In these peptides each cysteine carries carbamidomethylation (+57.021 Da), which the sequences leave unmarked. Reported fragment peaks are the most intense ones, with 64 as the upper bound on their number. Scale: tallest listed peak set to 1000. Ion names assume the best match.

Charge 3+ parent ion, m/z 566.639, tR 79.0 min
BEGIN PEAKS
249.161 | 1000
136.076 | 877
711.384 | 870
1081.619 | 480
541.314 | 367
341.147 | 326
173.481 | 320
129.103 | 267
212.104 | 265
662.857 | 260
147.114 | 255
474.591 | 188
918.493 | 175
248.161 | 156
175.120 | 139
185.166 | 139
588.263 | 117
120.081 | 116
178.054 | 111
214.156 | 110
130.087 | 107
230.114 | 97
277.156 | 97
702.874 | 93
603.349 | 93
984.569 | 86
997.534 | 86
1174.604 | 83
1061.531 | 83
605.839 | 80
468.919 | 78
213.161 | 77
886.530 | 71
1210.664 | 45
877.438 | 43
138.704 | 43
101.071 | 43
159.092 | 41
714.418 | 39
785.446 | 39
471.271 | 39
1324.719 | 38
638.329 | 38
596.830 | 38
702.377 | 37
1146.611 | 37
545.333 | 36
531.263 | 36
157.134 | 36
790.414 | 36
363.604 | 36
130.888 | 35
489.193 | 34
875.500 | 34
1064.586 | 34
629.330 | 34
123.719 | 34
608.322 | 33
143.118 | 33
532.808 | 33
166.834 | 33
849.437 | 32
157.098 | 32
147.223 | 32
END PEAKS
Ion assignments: a2+ (249.161) | imm Y (136.076) | y12++ (711.384) | y9+ (1081.619) | y9++ (541.314) | PNE internal (341.147) | y1-H2O+ (129.103) | PN internal (212.104) | y11++ (662.857) | y1+ (147.114) | y12+++ (474.591) | y2+ (248.161) | y1-NH3+ (130.087) | b2+ (277.156) | y12-NH3++ (702.874) | y8+ (984.569) | y10++ (605.839) | y10+ (1210.664) | imm W (159.092) | y11+ (1324.719) | y10-H2O++ (596.830) | y12-H2O++ (702.377) | y5+ (545.333) | y9-NH3+ (1064.586)
Shortlist: {"YIPNEPPRWPSLTK": "99%"}
Molecular formula: C80H120N20O21; Theoretical neutral mass: 1696.8937 Da; Backbone bonds with an ion: 8 of 13; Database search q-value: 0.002; Observed mass: 1696.895 Da

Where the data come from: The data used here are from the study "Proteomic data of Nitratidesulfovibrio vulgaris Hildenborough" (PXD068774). Sampled organism(s): Nitratidesulfovibrio vulgaris str. Hildenborough. Sample conditions: strain: Hildenborough DSM 644; material: whole cell pellet; treatment: no sulfamethoxazole; dose: 0 µM; medium: hydrogen, acetate, sulfate; time: day 31, late stationary phase; extract: tryptic digest of crude extract. The digest was prepared with trypsin. Data were collected with HCD fragmentation on Orbitrap Fusion.